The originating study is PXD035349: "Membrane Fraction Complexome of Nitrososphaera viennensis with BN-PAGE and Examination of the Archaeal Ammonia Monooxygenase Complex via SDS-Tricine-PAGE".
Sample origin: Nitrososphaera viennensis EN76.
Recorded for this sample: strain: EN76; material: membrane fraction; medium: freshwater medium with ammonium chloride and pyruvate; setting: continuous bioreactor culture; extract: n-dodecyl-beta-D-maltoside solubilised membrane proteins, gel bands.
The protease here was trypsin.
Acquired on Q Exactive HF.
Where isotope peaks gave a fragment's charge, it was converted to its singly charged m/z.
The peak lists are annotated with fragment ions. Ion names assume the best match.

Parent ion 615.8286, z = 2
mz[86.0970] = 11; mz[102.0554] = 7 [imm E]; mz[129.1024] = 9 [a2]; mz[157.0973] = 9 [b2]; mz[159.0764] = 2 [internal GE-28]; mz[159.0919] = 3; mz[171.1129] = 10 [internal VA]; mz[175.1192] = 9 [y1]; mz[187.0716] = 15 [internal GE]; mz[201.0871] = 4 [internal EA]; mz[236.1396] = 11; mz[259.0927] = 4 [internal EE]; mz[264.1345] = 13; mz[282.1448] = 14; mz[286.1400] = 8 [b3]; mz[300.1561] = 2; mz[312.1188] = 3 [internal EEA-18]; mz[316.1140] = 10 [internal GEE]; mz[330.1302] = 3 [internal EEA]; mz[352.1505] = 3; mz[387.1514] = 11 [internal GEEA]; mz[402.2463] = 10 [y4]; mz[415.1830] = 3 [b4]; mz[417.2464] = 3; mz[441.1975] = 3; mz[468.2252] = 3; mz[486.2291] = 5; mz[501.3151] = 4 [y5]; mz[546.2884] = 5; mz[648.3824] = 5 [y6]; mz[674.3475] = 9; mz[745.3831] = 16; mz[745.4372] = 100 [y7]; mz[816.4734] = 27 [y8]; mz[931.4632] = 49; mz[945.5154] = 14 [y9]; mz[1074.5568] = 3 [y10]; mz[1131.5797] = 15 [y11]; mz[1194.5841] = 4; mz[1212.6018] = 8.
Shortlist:
#1 VGEEAPFVGVAR, 99%
Modified residues: none | Elemental formula: C55H87N15O17 | Monoisotopic mass: 1229.6404 Da | Mass error: +1.8 ppm | Explained intensity: 64% | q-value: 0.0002 | Protein: PKD domain-containing protein (NVIE_000510, A0A060HBT0) | Location: 94-105 | Organism: Nitrososphaera viennensis